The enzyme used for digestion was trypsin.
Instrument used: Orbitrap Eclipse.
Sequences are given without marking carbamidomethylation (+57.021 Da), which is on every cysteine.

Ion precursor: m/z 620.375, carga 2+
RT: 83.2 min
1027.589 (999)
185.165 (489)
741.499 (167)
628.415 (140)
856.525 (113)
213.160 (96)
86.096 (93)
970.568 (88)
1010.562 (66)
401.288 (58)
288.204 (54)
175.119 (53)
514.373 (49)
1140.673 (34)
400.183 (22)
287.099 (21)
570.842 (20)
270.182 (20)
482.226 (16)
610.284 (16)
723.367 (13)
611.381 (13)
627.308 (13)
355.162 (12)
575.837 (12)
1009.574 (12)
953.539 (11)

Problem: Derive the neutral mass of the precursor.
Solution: Mass (neutral) 1238.735 Da, computed as (m/z − 1.00728) × 2.

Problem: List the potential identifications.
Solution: VIGNDLNLILR
Confidence: 99%
Competing matches: none

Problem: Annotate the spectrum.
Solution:
86.096  L/I immonium
175.119  y_1
185.165  a_2
213.160  b_2
270.182  b_3
287.099  int. GND
288.204  y_2
400.183  int. IGND
401.288  y_3
482.226  b_5-NH3
514.373  y_4
570.842  y_10 2+
628.415  y_5
741.499  y_6
856.525  y_7
953.539  y_8-NH3
970.568  y_8
1009.574  y_9-H2O
1010.562  y_9-NH3
1027.589  y_9
1140.673  y_10

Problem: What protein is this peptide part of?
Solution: ABC transporter B member 26 (KIW84_023056, A0A9D4YHW5, Pisum sativum), residues 294 to 304.

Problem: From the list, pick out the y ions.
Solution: y1, y2, y3, y4, y5, y6, y7, y8, y9 and y10.

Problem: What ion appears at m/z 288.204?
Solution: m/z 288.204 corresponds to y_2, i.e. the last 2 residues (LR), charge 1+.

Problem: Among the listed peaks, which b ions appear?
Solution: b2 and b3.